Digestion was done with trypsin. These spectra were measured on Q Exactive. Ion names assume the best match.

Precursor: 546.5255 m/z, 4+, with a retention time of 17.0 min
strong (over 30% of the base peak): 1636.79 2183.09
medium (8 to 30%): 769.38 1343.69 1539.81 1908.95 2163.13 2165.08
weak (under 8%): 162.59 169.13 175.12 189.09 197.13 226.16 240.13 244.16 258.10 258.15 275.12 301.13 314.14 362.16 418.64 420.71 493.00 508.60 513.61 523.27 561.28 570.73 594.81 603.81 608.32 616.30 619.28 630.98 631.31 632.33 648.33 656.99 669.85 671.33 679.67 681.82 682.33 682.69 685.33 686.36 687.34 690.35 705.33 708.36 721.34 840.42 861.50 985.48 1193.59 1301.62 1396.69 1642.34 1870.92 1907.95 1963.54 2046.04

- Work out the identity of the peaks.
  258.15 y2-H2O, 275.12 b2, 362.16 b3, 420.71 y7²⁺, 632.33 y5, 669.85 y11²⁺, 679.67 b17³⁺, 682.69 y17³⁺, 769.38 y6, 840.42 y7, 1193.59 y10-NH3, 1343.69 b11, 1396.69 b12-H2O, 1907.95 b16, 1908.95 y16, 2046.04 y17, 2183.09 precursor

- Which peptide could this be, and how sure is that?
  HHSPKEEKQEIAHELNEK
ID confidence: very strong, 99%
Close rivals: nothing close

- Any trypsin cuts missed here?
  2 in total, after K5 and K8.

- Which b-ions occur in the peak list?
  b2, b3, b11, b16 and b17.